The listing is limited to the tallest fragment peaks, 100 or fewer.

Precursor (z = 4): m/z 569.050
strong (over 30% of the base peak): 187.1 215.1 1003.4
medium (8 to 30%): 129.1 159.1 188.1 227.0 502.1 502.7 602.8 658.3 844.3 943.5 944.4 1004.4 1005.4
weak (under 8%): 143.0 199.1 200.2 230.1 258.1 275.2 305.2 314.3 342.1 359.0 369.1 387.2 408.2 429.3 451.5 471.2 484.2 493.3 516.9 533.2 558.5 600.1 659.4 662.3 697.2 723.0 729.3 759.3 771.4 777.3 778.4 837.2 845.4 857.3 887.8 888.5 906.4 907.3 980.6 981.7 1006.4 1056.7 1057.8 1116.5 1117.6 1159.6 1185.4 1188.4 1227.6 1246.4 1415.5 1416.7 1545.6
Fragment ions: 275.2 y2 | 533.2 y4 | 662.3 y5 | 777.3 y6 | 906.4 y7 | 1003.4 y8 | 502.1 y8^2 | 1116.5 y9 | 980.6 y17^2 | 215.1 b2 | 729.3 b7 | 129.1 y1-18 | 387.2 y3-17 | 759.3 y6-18 | 187.1 a2 | 778.4 y6 iso1 | 907.3 y7 iso1 | 1004.4 y8 iso1 | 1117.6 y9 iso1
Top hit: TLVSVTKEGLELPEDEEEKK [0.99]
Mods: none; Share of listed intensity explained: 52%; Cleavages seen: 10 of 19; Order not fixed by the main ion series: T1-L2, S4-K7, E8-E11

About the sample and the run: In terms of species, the sample is from Xenopus laevis. Conditions of this sample: material: egg extract; extract: biotinylated H3.3 N-terminal tail peptide pull-down, streptavidin beads. Proteolysis was carried out with trypsin. The spectra come from Orbitrap Fusion, and fragmentation was by HCD. Low-resolution MS/MS; allow 0.5 m/z on fragment masses.